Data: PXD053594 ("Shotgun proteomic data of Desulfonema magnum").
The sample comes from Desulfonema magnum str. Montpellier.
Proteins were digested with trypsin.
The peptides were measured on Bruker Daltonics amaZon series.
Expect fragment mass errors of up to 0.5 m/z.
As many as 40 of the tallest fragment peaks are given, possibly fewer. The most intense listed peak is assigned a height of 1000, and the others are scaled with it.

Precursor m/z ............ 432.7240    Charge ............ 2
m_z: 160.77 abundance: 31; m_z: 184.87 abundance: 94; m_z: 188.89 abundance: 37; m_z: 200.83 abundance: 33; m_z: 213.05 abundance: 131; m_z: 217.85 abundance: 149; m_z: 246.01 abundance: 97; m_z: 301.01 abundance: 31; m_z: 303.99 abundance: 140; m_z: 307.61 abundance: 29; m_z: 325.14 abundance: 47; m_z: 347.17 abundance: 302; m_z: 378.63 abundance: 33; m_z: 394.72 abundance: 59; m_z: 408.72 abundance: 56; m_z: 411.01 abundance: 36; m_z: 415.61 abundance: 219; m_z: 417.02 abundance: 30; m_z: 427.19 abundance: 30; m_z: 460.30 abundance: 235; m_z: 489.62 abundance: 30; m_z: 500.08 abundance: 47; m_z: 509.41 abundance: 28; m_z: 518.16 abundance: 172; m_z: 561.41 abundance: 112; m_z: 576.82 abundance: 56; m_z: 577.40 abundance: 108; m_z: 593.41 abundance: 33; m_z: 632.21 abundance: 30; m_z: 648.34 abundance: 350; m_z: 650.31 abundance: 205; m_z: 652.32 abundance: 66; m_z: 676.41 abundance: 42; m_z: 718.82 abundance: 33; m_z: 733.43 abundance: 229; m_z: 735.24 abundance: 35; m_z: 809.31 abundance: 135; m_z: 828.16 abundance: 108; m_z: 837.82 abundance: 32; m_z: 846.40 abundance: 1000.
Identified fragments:
ion	m/z
y2 +AR	246.01
y3 +T	347.17
y4 +I	460.30
y5 +T	561.41
y6 +D	676.41
y7 +G	733.43
b2 +MG	188.89
b3 +D	303.99
b5 +TI	518.16
b5-18	500.08
Likeliest peptide: MGDTITAR (0.99)
Mass error: +18.9 ppm
Bonds covered: 6 of 7
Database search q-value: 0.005
Protein's organism: Desulfonema magnum
Order not fixed by the main ion series: A7-R8